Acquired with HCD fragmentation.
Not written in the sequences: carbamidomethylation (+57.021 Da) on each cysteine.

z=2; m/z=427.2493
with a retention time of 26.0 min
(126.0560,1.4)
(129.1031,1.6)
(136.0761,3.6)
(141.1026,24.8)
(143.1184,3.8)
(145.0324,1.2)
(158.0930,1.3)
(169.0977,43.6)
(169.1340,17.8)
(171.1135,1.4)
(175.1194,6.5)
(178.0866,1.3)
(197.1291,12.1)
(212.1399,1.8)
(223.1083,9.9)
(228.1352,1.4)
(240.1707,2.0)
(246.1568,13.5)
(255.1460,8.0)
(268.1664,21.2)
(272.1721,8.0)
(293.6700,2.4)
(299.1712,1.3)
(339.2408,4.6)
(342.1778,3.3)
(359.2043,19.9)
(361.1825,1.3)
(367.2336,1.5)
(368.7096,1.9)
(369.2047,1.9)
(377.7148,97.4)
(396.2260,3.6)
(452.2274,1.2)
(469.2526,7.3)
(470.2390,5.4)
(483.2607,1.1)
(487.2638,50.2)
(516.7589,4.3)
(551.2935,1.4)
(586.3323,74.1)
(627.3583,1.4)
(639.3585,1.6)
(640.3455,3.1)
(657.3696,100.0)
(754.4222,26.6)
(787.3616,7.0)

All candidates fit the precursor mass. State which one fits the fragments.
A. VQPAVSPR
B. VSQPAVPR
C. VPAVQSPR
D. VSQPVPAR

C

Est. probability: 0.99
Marked peaks:
ion	m/z
y6	657.3696
y7++	377.7148
y5	586.3323
y4	487.2638
internal-PA	169.0977
y7	754.4222
internal-PA-CO	141.1026
b3	268.1664
y3	359.2043
a2	169.1340
b2	197.1291
y2-NH3	255.1460
y2	272.1721
y4-H2O	469.2526
y1	175.1194
y4-NH3	470.2390
a4	339.2408
internal-AV-CO	143.1184
internal-PAVQ	396.2260
y3-NH3	342.1778
y6-NH3	640.3455
y5++	293.6700
a3	240.1707
y7-H2O++	368.7096
y7-NH3++	369.2047
y6-H2O	639.3585
b4	367.2336
internal-AV	171.1135
internal-VQ	228.1352
internal-AVQ	299.1712
y1-NH3	158.0930
internal-PAVQS	483.2607